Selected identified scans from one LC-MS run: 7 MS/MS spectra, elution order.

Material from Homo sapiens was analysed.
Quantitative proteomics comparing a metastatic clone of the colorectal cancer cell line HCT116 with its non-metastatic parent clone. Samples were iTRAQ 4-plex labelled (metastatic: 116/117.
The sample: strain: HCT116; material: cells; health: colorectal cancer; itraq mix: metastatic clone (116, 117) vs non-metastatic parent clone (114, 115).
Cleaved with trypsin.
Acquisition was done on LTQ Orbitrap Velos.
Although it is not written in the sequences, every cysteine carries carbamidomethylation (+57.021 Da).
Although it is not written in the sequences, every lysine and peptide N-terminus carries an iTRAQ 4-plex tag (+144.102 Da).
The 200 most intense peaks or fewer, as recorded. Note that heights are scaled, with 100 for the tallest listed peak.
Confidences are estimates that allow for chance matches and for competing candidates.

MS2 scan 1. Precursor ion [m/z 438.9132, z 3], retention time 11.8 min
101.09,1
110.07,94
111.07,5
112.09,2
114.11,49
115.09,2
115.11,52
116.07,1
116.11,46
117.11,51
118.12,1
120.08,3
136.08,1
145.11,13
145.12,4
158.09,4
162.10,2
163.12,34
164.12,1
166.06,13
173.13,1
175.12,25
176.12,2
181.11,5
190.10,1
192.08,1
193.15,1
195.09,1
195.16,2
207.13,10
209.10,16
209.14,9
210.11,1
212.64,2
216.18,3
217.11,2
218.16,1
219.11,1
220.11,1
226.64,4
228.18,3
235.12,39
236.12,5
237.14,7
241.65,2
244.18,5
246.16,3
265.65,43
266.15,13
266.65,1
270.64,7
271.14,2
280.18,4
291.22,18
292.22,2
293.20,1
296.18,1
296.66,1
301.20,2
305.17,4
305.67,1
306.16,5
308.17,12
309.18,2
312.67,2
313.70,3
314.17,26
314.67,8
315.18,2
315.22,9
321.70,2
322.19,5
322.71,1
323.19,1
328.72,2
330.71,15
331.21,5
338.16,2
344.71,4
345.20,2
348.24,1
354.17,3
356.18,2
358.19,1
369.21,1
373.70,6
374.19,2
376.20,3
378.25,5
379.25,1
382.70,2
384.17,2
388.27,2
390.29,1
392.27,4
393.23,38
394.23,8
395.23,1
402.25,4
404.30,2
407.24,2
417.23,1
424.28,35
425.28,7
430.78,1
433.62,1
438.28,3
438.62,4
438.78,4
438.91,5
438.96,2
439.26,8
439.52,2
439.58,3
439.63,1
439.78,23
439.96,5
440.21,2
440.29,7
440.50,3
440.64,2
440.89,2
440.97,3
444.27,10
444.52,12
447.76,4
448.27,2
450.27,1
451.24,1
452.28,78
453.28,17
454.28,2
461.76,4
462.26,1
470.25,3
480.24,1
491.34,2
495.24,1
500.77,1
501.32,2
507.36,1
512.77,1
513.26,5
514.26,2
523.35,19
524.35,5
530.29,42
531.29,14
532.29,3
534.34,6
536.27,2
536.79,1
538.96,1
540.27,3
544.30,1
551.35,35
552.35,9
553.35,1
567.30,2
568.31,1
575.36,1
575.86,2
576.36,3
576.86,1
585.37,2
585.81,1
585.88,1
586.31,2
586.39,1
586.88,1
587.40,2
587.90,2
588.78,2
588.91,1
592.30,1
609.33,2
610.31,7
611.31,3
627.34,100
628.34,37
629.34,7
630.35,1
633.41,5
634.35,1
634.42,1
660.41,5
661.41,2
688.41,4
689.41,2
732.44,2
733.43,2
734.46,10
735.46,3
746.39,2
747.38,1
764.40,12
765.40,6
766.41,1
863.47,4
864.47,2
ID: VAHVHPHAFR (0.99)
Formula: C58[13C]3H91N20[15N]O12 | Protein: Reticulon-4 receptor (RTN4R, Q9BZR6)
Assigned peaks: y5 = 627.34 | imm H = 110.07 | b3 = 452.28 | tag reporter = 115.11 | tag reporter = 117.11 | tag reporter = 114.11 | tag reporter = 116.11 | y4^2 = 265.65 | y4 = 530.29 | int(HP) = 235.12 | y3 = 393.23 | y5 isotope = 628.34 | b4 = 551.35 | a3 = 424.28 | y5^2 = 314.17 | y1 = 175.12 | a4 = 523.35 | b3 isotope = 453.28 | int(AH) = 209.10 | y4 isotope = 531.29 | y4^2 isotope = 266.15 | int(AHV) = 308.17 | y6 = 764.40 | int(HP-CO) = 207.13 | b4 isotope = 552.35 | int(HV-CO) = 209.14 | b2 = 315.22 | y3 isotope = 394.23 | y5^2 isotope = 314.67 | a3 isotope = 425.28 | y5 2nd isotope = 629.34 | y5-NH3 = 610.31 | int(HV) = 237.14 | y6 isotope = 765.40 | b1 = 244.18 | y2 = 322.19 | imm H isotope = 111.07 | y4-NH3 = 513.26 | a5 = 660.41 | int(AH-CO) = 181.11 | int(PHA) = 306.16 | a4 isotope = 524.35 | int(HP) isotope = 236.12 | b3^2 = 226.64 | b5 = 688.41 | y7 = 863.47 | b7^2 = 461.76 | b5^2 = 344.71 | y2-NH3 = 305.17 | y1-NH3 = 158.09 | imm F = 120.08 | y3-NH3 = 376.20 | y4 2nd isotope = 532.29 | y5-NH3 isotope = 611.31 | a1 = 216.18 | b3 2nd isotope = 454.28 | imm R-NH3 = 112.09 | y6^2 = 382.70 | int(AHV) isotope = 309.18 | int(HVH) = 374.19 | a5 isotope = 661.41 | y7 isotope = 864.47 | b5 isotope = 689.41 | y1 isotope = 176.12 | y4-NH3 isotope = 514.26 | y5^2 2nd isotope = 315.18 | b7^2 isotope = 462.26 | b4 2nd isotope = 553.35 | y6-NH3 = 747.38 | y3 2nd isotope = 395.23 | y4^2 2nd isotope = 266.65 | y6 2nd isotope = 766.41 | tag reporter isotope = 118.12 | int(AF) = 219.11 | y5 3rd isotope = 630.35 | int(AH) isotope = 210.11 | y2 isotope = 323.19 | y8^2 = 500.77

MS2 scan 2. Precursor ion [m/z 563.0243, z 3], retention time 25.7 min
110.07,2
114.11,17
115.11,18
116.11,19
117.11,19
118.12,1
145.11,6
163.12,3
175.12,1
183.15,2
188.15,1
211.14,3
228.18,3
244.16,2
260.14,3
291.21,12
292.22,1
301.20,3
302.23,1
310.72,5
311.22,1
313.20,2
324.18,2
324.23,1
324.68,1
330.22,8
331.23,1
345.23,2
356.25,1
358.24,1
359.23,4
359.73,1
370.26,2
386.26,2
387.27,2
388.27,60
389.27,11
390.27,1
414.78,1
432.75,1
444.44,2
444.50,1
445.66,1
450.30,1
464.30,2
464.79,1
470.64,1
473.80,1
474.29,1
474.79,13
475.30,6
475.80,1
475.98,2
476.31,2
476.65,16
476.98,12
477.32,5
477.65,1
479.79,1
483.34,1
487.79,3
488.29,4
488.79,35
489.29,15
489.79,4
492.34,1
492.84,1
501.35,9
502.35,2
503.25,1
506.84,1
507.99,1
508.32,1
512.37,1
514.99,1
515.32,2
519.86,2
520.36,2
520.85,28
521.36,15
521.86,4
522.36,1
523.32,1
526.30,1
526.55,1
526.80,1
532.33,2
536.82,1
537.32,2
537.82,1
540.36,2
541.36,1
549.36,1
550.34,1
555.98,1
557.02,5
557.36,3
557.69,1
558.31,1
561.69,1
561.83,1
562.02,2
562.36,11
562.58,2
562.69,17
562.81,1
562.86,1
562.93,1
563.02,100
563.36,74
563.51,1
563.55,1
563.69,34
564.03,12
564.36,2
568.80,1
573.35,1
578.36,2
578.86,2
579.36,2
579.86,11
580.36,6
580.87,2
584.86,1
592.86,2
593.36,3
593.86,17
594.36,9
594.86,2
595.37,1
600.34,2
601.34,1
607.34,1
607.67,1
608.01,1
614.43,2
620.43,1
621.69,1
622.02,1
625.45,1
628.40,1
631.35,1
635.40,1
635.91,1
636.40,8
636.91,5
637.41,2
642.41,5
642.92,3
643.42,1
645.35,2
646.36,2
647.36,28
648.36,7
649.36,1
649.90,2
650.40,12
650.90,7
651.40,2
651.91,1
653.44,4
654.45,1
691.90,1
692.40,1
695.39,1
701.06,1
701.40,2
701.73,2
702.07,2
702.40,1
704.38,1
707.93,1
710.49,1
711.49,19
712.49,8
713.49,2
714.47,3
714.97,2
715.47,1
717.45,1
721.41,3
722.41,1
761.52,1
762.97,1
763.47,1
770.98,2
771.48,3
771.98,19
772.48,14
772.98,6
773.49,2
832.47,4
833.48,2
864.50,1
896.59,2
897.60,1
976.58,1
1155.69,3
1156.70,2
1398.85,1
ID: DKDGKPLLPK (0.99)
Formula: C66[13C]12H135N17[15N]4O19 | Protein: Calpastatin (CAST, P20810)
Assigned peaks: prec^3 = 563.02 | prec^3 isotope = 563.36 | y2 = 388.27 | b5^2 = 488.79 | prec^3 2nd isotope = 563.69 | b3 = 647.36 | y7^2 = 520.85 | tag reporter = 116.11 | tag reporter = 117.11 | y5 = 711.49 | tag reporter = 115.11 | tag reporter = 114.11 | b7^2 = 593.86 | y9^3 = 476.65 | b5^2 isotope = 489.29 | y7^2 isotope = 521.36 | y9^3 isotope = 476.98 | b8^2 = 650.40 | prec^3 3rd isotope = 564.03 | y1 = 291.21 | y2 isotope = 389.27 | b7^2 isotope = 594.36 | y3 = 501.35 | int(GK) = 330.22 | y5 isotope = 712.49 | b8^2 isotope = 650.90 | b3 isotope = 648.36 | intact tag = 145.11 | prec-H2O^3 = 557.02 | y9^3 2nd isotope = 477.32 | b5^2 2nd isotope = 489.79 | y7^2 2nd isotope = 521.86 | y9^2 = 714.47 | prec-H2O^3 isotope = 557.36 | b1 = 260.14 | int(PL) = 211.14 | b7^2 2nd isotope = 594.86 | b6^2 = 537.32 | b3^2 = 324.18 | y3 isotope = 502.35 | int(PL-CO) = 183.15 | int(GKPL) = 540.36 | b8^2 2nd isotope = 651.40 | y9^2 isotope = 714.97 | y5 2nd isotope = 713.49 | b2 = 532.33 | y2-H2O = 370.26 | y4 = 614.43 | prec-H2O^3 2nd isotope = 557.69 | y3-H2O = 483.34 | b6^2 isotope = 537.82 | y1 isotope = 292.22 | y2 2nd isotope = 390.27 | b5 = 976.58 | int(GK) isotope = 331.23 | y6^2 = 492.34 | y9^2 2nd isotope = 715.47 | b4 = 704.38 | y9^3 3rd isotope = 477.65 | b5-H2O^2 = 479.79 | b7-H2O^2 = 584.86 | b3^2 isotope = 324.68 | int(PLL) = 324.23 | y7^2 3rd isotope = 522.36 | int(KDGK) = 717.45 | y5^2 = 356.25 | y6^2 isotope = 492.84 | b7^2 3rd isotope = 595.37 | int(GK-CO) = 302.23 | tag reporter isotope = 118.12 | int(GKPL) isotope = 541.36 | b8^2 3rd isotope = 651.91

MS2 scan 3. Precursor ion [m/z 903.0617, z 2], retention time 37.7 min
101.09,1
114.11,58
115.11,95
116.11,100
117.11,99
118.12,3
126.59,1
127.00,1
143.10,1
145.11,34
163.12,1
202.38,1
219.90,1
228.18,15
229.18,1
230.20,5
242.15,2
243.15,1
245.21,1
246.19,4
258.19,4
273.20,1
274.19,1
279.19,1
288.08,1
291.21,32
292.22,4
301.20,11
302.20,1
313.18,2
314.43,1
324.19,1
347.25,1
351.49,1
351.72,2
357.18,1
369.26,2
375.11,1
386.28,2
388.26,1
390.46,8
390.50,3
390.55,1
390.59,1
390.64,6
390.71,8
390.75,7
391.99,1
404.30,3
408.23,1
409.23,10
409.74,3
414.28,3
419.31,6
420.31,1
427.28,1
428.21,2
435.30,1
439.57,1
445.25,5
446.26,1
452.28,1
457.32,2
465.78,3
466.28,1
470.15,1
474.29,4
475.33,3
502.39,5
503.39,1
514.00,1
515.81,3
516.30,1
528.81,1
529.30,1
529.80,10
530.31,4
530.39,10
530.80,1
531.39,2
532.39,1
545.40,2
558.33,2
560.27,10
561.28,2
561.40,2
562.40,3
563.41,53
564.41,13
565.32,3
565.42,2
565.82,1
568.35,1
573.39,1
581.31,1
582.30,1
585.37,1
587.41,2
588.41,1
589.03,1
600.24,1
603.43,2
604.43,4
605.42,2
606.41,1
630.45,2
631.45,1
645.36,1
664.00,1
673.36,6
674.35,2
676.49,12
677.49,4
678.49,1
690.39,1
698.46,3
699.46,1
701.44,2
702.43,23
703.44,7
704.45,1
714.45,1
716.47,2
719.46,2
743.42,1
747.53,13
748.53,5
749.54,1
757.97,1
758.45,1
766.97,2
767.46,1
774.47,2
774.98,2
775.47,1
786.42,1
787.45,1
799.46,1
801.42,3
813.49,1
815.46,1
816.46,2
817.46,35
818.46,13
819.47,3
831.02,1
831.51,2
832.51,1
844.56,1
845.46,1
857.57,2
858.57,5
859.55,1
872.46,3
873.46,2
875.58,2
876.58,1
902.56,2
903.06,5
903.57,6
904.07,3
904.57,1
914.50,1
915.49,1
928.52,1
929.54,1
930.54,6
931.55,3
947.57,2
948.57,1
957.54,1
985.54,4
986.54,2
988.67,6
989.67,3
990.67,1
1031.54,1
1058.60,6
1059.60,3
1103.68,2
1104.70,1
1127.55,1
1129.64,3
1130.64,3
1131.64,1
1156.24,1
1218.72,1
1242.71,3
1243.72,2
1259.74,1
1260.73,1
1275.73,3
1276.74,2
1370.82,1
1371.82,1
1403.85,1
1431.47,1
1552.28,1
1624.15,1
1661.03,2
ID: LKGDDLQAIKK (0.90)
Formula: C70[13C]12H145N19[15N]4O21 | Protein: Heterogeneous nuclear ribonucleoproteins C1/C2 (HNRNPC, P07910)
Assigned peaks: tag reporter = 116.11 | tag reporter = 117.11 | tag reporter = 115.11 | tag reporter = 114.11 | y2 = 563.41 | b5 = 817.46 | intact tag = 145.11 | y1 = 291.21 | b4 = 702.43 | y2 isotope = 564.41 | y4 = 747.53 | b5 isotope = 818.46 | y3 = 676.49 | b7^2 = 529.80 | int(KGDD) = 560.27 | b5^2 = 409.23 | b2 = 530.39 | b4 isotope = 703.44 | b6 = 930.54 | y6 = 988.67 | b7 = 1058.60 | prec^2 isotope = 903.57 | prec^2 = 903.06 | y4 isotope = 748.53 | a1 = 230.20 | int(KGD) = 445.25 | a2 = 502.39 | y5-NH3 = 858.57 | b7^2 isotope = 530.31 | y3 isotope = 677.49 | y1 isotope = 292.22 | b1 = 258.19 | b6 isotope = 931.55 | b7 isotope = 1059.60 | y6 isotope = 989.67 | y9 = 1275.73 | b5^2 isotope = 409.74 | b6^2 = 465.78 | prec^2 2nd isotope = 904.07 | b8 = 1129.64 | b9 = 1242.71 | b8 isotope = 1130.64 | b5 2nd isotope = 819.47 | b8^2 = 565.32 | tag reporter isotope = 118.12 | y10^2 = 774.47 | int(IK) = 386.28 | y5 = 875.58 | y2 2nd isotope = 565.42 | int(KGDD) isotope = 561.28 | int(AIK) = 457.32 | y10^2 isotope = 774.98 | b9 isotope = 1243.72 | int(LQ) = 242.15 | int(LQA) = 313.18 | b3 = 587.41 | y9 isotope = 1276.74 | y2-H2O = 545.40 | b2 isotope = 531.39 | int(DLQA) = 428.21 | b8^2 isotope = 565.82 | b4 2nd isotope = 704.45 | y5 isotope = 876.58 | y1-NH3 = 274.19 | b2 2nd isotope = 532.39 | b6^2 isotope = 466.28 | b10^2 = 757.97 | b8 2nd isotope = 1131.64 | b3 isotope = 588.41 | y1-H2O = 273.20 | y4 2nd isotope = 749.54 | y3 2nd isotope = 678.49 | y6 2nd isotope = 990.67 | int(GDD) = 288.08 | prec^2 3rd isotope = 904.57 | y8 = 1218.72 | a2 isotope = 503.39

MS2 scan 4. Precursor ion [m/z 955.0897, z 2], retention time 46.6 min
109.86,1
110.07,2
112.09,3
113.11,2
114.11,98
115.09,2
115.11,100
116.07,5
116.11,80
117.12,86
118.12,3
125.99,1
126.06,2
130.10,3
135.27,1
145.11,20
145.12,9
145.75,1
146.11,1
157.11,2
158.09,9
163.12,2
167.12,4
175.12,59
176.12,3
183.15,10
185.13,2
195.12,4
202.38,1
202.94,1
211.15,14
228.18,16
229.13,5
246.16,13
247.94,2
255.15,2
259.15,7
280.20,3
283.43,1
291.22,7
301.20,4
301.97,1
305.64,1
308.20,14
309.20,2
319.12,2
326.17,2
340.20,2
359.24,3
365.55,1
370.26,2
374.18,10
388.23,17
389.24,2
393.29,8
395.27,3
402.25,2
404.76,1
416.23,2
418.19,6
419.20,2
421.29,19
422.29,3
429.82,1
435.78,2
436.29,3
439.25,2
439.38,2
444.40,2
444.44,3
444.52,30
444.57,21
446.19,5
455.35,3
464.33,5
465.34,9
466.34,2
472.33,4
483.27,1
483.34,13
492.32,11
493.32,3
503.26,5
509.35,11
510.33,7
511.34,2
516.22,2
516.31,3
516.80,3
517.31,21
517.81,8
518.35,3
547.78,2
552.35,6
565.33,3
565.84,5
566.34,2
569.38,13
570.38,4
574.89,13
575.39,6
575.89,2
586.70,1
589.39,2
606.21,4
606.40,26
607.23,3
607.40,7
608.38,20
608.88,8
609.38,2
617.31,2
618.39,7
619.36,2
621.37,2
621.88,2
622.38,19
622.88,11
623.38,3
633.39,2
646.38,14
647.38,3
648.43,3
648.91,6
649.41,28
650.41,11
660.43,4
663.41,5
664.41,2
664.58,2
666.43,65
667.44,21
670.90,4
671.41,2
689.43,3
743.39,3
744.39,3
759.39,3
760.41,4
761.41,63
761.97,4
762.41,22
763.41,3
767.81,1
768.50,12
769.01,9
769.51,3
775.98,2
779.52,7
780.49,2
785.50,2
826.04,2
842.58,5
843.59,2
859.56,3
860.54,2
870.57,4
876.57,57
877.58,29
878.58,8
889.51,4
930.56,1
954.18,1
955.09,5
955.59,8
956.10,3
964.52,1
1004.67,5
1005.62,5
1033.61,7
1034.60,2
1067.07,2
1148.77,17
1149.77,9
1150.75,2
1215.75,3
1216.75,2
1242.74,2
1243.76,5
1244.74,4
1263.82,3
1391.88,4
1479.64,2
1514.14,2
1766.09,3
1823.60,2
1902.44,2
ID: NDKDKPLPPLLAR (0.90)
Formula: C78[13C]9H149N22[15N]3O22 | Protein: Chromodomain-helicase-DNA-binding protein 4 (CHD4, Q14839)
Assigned peaks: tag reporter = 115.11 | tag reporter = 114.11 | tag reporter = 117.12 | tag reporter = 116.11 | y6 = 666.43 | b4 = 761.41 | y1 = 175.12 | y8 = 876.57 | y8 isotope = 877.58 | y6-NH3 = 649.41 | b4 isotope = 762.41 | y6 isotope = 667.44 | b7^2 = 622.38 | int(LPPL) = 421.29 | int(DK) = 388.23 | y9 = 1148.77 | int(PLP) = 308.20 | b3 = 646.38 | int(PL) = 211.15 | y5 = 569.38 | y2 = 246.16 | y9^2 = 574.89 | int(KPL) = 483.34 | y11^2 = 768.50 | int(PPLLA) = 492.32 | y6-NH3 isotope = 650.41 | b7^2 isotope = 622.88 | b2 = 374.18 | int(PL-CO) = 183.15 | y1-NH3 = 158.09 | y11^2 isotope = 769.01 | y9 isotope = 1149.77 | y8 2nd isotope = 878.58 | prec^2 isotope = 955.59 | b1 = 259.15 | a3 = 618.39 | b5 = 1033.61 | y7 = 779.52 | y9^2 isotope = 575.39 | y5-NH3 = 552.35 | int(DKD) = 503.26 | y2-NH3 = 229.13 | b7 = 1243.76 | a5 = 1005.62 | b6^2 = 565.84 | prec^2 = 955.09 | int(KDK) = 660.43 | y5 isotope = 570.38 | int(PP-CO) = 167.12 | y4 = 472.33 | int(PP) = 195.12 | b8^2 = 670.90 | y3 = 359.24 | prec^2 2nd isotope = 956.10 | b4-NH3 = 744.39 | y11^2 2nd isotope = 769.51 | b4-H2O = 743.39 | y8-NH3 = 859.56 | a7 = 1215.75 | int(PLLA) = 395.27 | int(LPPL) isotope = 422.29 | tag reporter isotope = 118.12 | y1 isotope = 176.12 | imm R-NH3 = 112.09 | int(PPLLA) isotope = 493.32 | b3 isotope = 647.38 | y1-H2O = 157.11 | y9^2 2nd isotope = 575.89 | int(KP) = 370.26 | int(PLP) isotope = 309.20 | int(LA) = 185.13 | int(DK) isotope = 389.24 | a7 isotope = 1216.75 | b10^2 = 775.98 | b6^2 isotope = 566.34

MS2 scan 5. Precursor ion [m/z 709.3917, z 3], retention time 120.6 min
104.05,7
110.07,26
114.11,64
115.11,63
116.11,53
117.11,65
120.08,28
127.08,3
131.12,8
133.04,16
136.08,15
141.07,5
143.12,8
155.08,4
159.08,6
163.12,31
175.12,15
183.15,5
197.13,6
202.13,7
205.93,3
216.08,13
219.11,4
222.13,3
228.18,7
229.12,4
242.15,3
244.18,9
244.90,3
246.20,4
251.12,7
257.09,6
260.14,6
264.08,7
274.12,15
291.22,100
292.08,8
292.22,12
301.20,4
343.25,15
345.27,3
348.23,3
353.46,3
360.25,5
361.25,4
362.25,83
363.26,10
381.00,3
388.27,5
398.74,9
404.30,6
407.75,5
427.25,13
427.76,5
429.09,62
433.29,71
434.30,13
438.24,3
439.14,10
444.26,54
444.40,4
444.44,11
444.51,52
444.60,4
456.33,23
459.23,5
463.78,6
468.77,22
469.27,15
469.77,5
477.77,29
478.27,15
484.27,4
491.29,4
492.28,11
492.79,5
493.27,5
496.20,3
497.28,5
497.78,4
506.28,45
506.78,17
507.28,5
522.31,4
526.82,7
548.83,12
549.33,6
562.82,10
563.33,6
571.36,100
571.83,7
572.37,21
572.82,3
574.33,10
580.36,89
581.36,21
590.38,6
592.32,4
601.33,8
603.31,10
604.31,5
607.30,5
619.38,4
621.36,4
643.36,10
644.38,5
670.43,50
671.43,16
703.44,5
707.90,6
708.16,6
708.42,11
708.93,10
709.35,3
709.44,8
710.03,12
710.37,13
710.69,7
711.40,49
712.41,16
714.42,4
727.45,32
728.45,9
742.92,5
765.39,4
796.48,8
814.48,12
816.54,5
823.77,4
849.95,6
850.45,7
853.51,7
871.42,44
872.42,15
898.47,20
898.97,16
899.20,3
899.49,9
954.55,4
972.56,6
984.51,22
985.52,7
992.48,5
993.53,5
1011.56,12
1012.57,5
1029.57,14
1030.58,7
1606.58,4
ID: VVLDVGSGTGILCMFAAK (0.99)
Formula: C89[13C]6H160N22[15N]2O26S2 | Protein: Protein arginine N-methyltransferase 1 (PRMT1, Q99873)
Assigned peaks: y1 = 291.22 | b4 = 571.36 | y4 = 580.36 | y2 = 362.25 | y3 = 433.29 | tag reporter = 117.11 | tag reporter = 114.11 | tag reporter = 115.11 | tag reporter = 116.11 | b5 = 670.43 | y5 = 711.40 | b6 = 727.45 | imm F = 120.08 | b3 = 456.33 | y7 = 984.51 | y4 isotope = 581.36 | imm C(cam) = 133.04 | b5 isotope = 671.43 | y5 isotope = 712.41 | int(LC) = 274.12 | b2 = 343.25 | b10 = 1029.57 | y3 isotope = 434.30 | y1 isotope = 292.22 | b7 = 814.48 | b10-H2O = 1011.56 | y2 isotope = 363.26 | int(CMF) = 439.14 | b1 = 244.18 | b6 isotope = 728.45 | int(CM) = 292.08 | b10 isotope = 1030.58 | y7 isotope = 985.52 | imm M = 104.05 | int(CM-CO) = 264.08 | b9 = 972.56 | y4-NH3 = 563.33 | int(GT) = 159.08 | b10-H2O isotope = 1012.57 | int(GT-H2O) = 141.07 | int(FA) = 219.11 | b9-H2O = 954.55 | int(LD) = 229.12

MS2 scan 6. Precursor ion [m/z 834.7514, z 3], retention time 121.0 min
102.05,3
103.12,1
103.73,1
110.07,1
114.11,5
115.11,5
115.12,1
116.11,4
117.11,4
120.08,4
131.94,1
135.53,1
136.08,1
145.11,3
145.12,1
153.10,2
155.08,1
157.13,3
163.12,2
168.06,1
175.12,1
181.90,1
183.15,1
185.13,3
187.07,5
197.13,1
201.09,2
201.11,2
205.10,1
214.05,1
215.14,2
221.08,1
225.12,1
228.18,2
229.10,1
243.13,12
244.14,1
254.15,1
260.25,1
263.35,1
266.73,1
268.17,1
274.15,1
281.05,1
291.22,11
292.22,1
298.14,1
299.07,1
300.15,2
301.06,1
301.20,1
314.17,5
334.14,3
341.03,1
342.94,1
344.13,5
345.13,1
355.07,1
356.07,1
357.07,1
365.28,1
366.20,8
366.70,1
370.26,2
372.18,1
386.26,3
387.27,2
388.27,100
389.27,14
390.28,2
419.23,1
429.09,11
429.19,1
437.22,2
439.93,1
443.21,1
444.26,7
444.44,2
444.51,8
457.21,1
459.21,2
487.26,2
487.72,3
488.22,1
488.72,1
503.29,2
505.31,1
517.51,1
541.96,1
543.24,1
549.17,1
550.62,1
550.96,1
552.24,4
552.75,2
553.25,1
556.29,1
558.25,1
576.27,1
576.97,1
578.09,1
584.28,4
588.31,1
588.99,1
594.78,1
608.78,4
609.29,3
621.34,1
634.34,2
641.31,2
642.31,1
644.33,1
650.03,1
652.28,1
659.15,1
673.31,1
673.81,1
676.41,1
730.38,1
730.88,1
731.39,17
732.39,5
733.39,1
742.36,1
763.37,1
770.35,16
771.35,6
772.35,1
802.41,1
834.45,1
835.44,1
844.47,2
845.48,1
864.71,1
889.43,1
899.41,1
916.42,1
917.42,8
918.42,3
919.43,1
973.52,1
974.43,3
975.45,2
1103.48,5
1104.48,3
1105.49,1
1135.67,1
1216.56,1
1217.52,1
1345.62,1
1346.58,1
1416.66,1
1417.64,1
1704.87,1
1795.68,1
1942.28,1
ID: EYFGEFGEIEAIELPMDPK (0.99)
Formula: C110[13C]6H172N22[15N]2O35S | Protein: Heterogeneous nuclear ribonucleoprotein A/B (HNRNPAB, Q99729)
Assigned peaks: y2 = 388.27 | y5 = 731.39 | b5 = 770.35 | y2 isotope = 389.27 | int(EI) = 243.13 | y1 = 291.22 | b6 = 917.42 | y5^2 = 366.20 | b5 isotope = 771.35 | int(PMD) = 344.13 | int(GE) = 187.07 | y5 isotope = 732.39 | int(IEA) = 314.17 | tag reporter = 115.11 | tag reporter = 114.11 | b8 = 1103.48 | tag reporter = 116.11 | tag reporter = 117.11 | b3 = 584.28 | imm F = 120.08 | b7 = 974.43 | int(FGE) = 334.14 | int(AI-CO) = 157.13 | b6 isotope = 918.42 | intact tag = 145.11 | imm E = 102.05 | b8 isotope = 1104.48 | int(AI) = 185.13 | y2-H2O = 370.26 | int(PM-CO) = 201.11 | b2 = 437.22 | y6 = 844.47 | y3 = 503.29 | int(EA) = 201.09 | int(EI-CO) = 215.14 | b4 = 641.31 | y4 = 634.34 | y7^2 = 487.26 | y5^2 isotope = 366.70 | y7 = 973.52 | b9 = 1216.56 | int(EIEA) = 443.21 | y6 isotope = 845.48 | a5 = 742.36 | a3 = 556.29 | int(PM) = 229.10 | int(EI) isotope = 244.14 | a6 = 889.43 | b10 = 1345.62 | int(EI-H2O) = 225.12 | y1 isotope = 292.22 | b6 2nd isotope = 919.43 | b1 = 274.15 | b8 2nd isotope = 1105.49 | imm Y = 136.08 | b6-H2O = 899.41 | b11 = 1416.66 | int(LPMD) = 457.21 | int(FG) = 205.10 | tag reporter = 115.12

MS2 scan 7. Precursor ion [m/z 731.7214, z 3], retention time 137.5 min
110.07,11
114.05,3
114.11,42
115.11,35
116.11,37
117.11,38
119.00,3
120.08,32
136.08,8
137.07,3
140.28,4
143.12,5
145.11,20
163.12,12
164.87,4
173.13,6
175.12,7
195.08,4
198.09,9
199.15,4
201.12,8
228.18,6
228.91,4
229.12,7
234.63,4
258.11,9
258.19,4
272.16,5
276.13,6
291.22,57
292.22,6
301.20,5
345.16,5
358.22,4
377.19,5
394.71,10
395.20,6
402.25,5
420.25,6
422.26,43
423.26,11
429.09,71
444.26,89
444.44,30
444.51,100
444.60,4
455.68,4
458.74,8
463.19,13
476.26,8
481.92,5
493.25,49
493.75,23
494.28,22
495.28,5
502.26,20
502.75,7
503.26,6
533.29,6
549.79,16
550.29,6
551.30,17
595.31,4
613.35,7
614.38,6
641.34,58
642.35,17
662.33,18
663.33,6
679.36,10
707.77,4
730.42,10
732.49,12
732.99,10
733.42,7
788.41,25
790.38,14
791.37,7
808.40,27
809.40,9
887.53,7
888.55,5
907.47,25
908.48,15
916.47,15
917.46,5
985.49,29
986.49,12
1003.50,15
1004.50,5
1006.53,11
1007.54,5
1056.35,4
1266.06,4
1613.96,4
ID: YSVFFQSLAVVEQEMK (0.99)
Formula: C96[13C]6H157N21[15N]2O28S | Protein: 26S proteasome non-ATPase regulatory subunit 6 (PSMD6, Q15008)
Assigned peaks: b4 = 641.34 | y1 = 291.22 | y2 = 422.26 | tag reporter = 114.11 | tag reporter = 117.11 | tag reporter = 116.11 | tag reporter = 115.11 | imm F = 120.08 | b7-H2O = 985.49 | y5 = 808.40 | b5 = 788.41 | y6 = 907.47 | b3 = 494.28 | intact tag = 145.11 | y4-NH3 = 662.33 | y3 = 551.30 | b4 isotope = 642.35 | y6 isotope = 908.48 | b6 = 916.47 | b7 = 1003.50 | y5-H2O = 790.38 | b7-H2O isotope = 986.49 | y7 = 1006.53 | y2 isotope = 423.26 | y4 = 679.36 | int(EQ) = 258.11 | y5 isotope = 809.40 | int(SL) = 201.12 | b3-H2O = 476.26 | imm Y = 136.08 | int(VE) = 229.12 | y5-NH3 = 791.37 | b2 = 395.20 | int(FQ) = 276.13 | int(SL-CO) = 173.13 | y4-NH3 isotope = 663.33 | y3-H2O = 533.29 | b7 isotope = 1004.50 | b2-H2O = 377.19 | y7 isotope = 1007.54 | int(SLA) = 272.16 | int(VV) = 199.15